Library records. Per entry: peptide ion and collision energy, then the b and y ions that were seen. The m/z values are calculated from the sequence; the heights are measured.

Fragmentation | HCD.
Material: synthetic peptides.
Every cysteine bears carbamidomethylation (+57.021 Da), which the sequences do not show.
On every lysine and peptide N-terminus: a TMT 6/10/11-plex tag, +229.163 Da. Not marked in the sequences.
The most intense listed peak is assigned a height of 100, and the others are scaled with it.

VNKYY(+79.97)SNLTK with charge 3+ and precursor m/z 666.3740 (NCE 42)
[329.239, 61.0] b1; [376.276, 100.0] y1; [400.773, 40.0] b3^2; [443.282, 36.0] b2; [477.323, 94.0] y2; [482.305, 40.0] b4^2; [590.407, 34.0] y3; [603.820, 14.0] b5^2; [647.336, 5.0] b6^2; [704.450, 15.0] y4;
[760.899, 9.0] b8^2; [777.920, 6.0] y8^2; [791.482, 32.0] y5; [800.539, 5.0] b3; [834.942, 9.0] y9^2; [963.603, 5.0] b4; [1034.512, 9.0] y6; [1197.575, 8.0] y7; [1668.876, 5.0] y9

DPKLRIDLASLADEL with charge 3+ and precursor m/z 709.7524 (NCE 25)
[132.102, 25.0] y1; [261.145, 15.0] y2; [345.197, 70.0] b1; [376.171, 20.0] y3; [447.209, 10.0] y4; [648.906, 60.0] b7^2; [705.448, 10.0] b8^2; [740.966, 20.0] b9^2; [784.482, 25.0] b10^2; [831.446, 10.0] y8;
[841.024, 50.0] b11^2; [876.543, 80.0] b12^2; [892.030, 55.0] y14^2; [934.056, 100.0] b13^2; [998.578, 55.0] b14^2

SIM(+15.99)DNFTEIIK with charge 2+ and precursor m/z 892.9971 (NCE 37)
[317.202, 57.0] b1; [376.276, 100.0] y1; [430.286, 37.0] b2; [489.360, 53.0] y2; [577.322, 5.0] b3; [602.444, 35.0] y3; [692.349, 15.0] b4; [731.486, 25.0] y4; [806.392, 9.0] b5; [832.534, 26.0] y5;
[953.460, 5.0] b6; [979.603, 13.0] y6; [1054.508, 3.0] b7; [1093.646, 33.0] y7; [1183.550, 11.0] b8; [1208.672, 11.0] y8; [1296.634, 6.0] b9; [1355.708, 1.0] y9; [1409.718, 3.0] b10

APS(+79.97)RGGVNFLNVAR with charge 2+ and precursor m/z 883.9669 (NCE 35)
[175.119, 96.0] y1; [246.156, 15.0] y2; [301.207, 100.0] b1; [398.260, 9.0] b2; [459.267, 11.0] y4; [572.352, 9.0] y5; [601.841, 17.0] y11^2; [719.420, 11.0] y6; [833.463, 12.0] y7; [989.553, 6.0] y9;
[1046.574, 26.0] y10

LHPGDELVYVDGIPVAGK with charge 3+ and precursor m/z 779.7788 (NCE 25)
[343.254, 5.0] b1; [350.731, 29.0] y5^2; [376.276, 13.0] y1; [433.297, 15.0] y2; [439.732, 3.0] b6^2; [480.313, 5.0] b2; [496.274, 13.0] b7^2; [504.334, 21.0] y3; [545.808, 30.0] b8^2; [603.403, 4.0] y4;
[627.340, 28.0] b9^2; [676.874, 11.0] b10^2; [700.456, 100.0] y5; [734.388, 17.0] b11^2; [749.414, 3.0] b5; [762.898, 63.0] b12^2; [819.440, 10.0] b13^2; [870.561, 4.0] y7; [985.588, 6.0] y8; [1090.609, 13.0] b8;
[1253.673, 3.0] b9; [1524.790, 3.0] b12; [1637.874, 11.0] b13